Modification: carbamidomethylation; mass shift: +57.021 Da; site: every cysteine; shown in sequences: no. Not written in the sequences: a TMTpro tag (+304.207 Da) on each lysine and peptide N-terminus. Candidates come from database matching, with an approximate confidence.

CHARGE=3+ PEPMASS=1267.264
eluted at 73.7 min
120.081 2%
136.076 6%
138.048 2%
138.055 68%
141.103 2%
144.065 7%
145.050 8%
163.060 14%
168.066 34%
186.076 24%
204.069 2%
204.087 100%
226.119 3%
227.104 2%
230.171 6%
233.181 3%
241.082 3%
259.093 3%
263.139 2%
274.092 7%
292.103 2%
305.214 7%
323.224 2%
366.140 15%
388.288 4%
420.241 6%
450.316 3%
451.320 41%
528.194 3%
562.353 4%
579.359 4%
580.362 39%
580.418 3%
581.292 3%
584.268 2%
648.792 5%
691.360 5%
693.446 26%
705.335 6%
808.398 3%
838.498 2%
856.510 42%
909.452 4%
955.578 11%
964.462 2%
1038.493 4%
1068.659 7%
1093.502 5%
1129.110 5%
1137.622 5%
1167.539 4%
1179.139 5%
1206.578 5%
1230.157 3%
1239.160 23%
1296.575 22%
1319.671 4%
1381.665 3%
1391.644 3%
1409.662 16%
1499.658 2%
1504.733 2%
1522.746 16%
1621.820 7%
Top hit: DNATEEEILVYLEK carrying about 1525 Da of N-glycan of unsettled composition, taking the precursor as the M+1 isotope peak
Conf.: 90%
Other candidates: none in contention
Measured neutral mass: 3798.770 Da
Peaks accounted for: [(451.32, "y1 +K"), (580.36, "y2 +E"), (693.45, "y3 +L"), (856.51, "y4 +Y"), (955.58, "y5 +V"), (1068.66, "y6 +L"), (420.24, "b1 +D"), (964.46, "b6"), (1093.50, "b7 +E"), (1206.58, "b8 +I"), (1319.67, "b9 +L"), (562.35, "y2-H2O"), (838.50, "y4-H2O"), (138.06, "oxonium HexNAc fragment"), (144.07, "oxonium HexNAc fragment"), (168.07, "oxonium HexNAc-2H2O"), (186.08, "oxonium HexNAc-H2O"), (204.09, "oxonium HexNAc"), (366.14, "oxonium HexHexNAc"), (528.19, "oxonium Hex2HexNAc"), (1137.62, "Y0^2"), (1239.16, "Y1^2"), (241.08, "int. EE-H2O"), (259.09, "int. EE"), (263.14, "int. VY"), (136.08, "immonium Y"), (305.21, "cleaved tag")]

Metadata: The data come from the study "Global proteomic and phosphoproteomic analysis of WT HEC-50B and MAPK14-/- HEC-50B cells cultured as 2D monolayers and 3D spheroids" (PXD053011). The sample was prepared from Homo sapiens. Conditions of this sample: strain: HEC-50B; material: cells; time: 12 days culture; extract: phosphopeptides (Fe-NTA enrichment); mixed conditions: wild type and MAPK14 knockout, 2D monolayer and 3D spheroid; fraction: 1. Proteins were cut into peptides with trypsin. The instrument was Orbitrap Exploris 480, and the fragmentation method was HCD.